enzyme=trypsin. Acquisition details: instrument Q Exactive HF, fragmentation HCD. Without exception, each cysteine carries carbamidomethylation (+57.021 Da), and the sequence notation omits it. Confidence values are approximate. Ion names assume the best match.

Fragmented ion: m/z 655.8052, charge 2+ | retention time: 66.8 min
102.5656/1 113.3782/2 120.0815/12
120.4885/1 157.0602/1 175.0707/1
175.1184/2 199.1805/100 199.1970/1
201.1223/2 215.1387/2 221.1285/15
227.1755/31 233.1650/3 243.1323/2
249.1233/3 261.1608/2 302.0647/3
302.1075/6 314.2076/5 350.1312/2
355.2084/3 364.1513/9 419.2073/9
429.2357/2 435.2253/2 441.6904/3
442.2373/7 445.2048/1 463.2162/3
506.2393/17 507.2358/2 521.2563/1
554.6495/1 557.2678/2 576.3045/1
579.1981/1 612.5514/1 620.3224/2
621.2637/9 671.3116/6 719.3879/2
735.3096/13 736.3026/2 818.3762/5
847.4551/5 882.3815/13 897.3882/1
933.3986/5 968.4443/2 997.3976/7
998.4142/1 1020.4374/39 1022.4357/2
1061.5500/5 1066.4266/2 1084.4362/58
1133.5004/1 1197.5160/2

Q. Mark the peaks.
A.
y1 +R	175.1184
y3 +PM[Oxidation]	419.2073
y4 +S	506.2393
y5 +D	621.2637
y6 +N	735.3096
y7 +F	882.3815
y7^2	441.6904
y8 +D	997.3976
y9 +S	1084.4362
y10 +I	1197.5160
b2 +LI	227.1755
b3 +S	314.2076
b4 +D	429.2357
b5 +F	576.3045
y3-64	355.2084
y5-64	557.2678
y6-64	671.3116
y7-64	818.3762
y9-64	1020.4374
y9-18	1066.4266
a2	199.1805
int(IS)	201.1223
immonium F	120.0815

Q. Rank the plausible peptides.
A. LISDFNDSPM[Oxidation]R
Reliability: very high
Next best: none
Likely co-fragmented peptide: TFDVQVVSDTAK/2 at m/z 655.34, with b2 249.1233, b3 364.1513, b4 463.2162, y5 521.2563, y6 620.3224, y8 847.4551, y10 1061.5500